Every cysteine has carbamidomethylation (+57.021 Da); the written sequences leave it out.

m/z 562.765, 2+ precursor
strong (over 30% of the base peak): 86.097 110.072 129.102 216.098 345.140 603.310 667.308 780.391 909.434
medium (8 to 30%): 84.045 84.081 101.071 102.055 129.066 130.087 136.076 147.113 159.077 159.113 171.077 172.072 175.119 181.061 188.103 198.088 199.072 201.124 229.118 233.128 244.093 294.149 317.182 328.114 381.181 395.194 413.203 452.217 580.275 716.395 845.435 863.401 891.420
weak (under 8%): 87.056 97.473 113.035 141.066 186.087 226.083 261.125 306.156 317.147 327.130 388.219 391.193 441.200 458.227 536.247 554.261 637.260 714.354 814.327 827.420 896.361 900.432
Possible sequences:
1. TNELSQASM[Oxidation]K [confident]
Theoretical neutral mass: 1123.5179 Da; Cleavages seen: 8 of 9; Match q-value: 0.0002; Protein: Chaperone protein DnaK (dnaK, A0ABX6EHL0); Position in protein: 583-592; Precursor neutral mass: 1123.515 Da; Residues whose order the peaks leave open: T1-N2
Fragment assignments:
84.045 → immonium E-H2O
84.081 → immonium K-NH3
86.097 → immonium L/I
87.056 → immonium N
101.071 → immonium Q
102.055 → immonium E
129.102 → y1-H2O
130.087 → y1-NH3
141.066 → internal-AS-H2O
147.113 → y1
159.077 → internal-AS
188.103 → a2
198.088 → b2-H2O
199.072 → b2-NH3
201.124 → internal-LS
216.098 → b2
226.083 → internal-NE-H2O
244.093 → internal-NE
294.149 → y2
317.147 → a3
317.182 → y3-CH4SO
327.130 → b3-H2O
328.114 → b3-NH3
345.140 → b3
381.181 → y3
388.219 → y4-CH4SO
441.200 → b4-NH3
452.217 → y4
458.227 → b4
580.275 → y5
603.310 → y6-CH4SO
667.308 → y6
716.395 → y7-CH4SO
780.391 → y7
845.435 → y8-CH4SO
891.420 → y8-H2O
909.434 → y8

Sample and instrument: The sample originates from Methylocystis hydrogenophila. Sample conditions: strain: SC2; material: cells. Cleaved with trypsin. Data were collected on Q Exactive.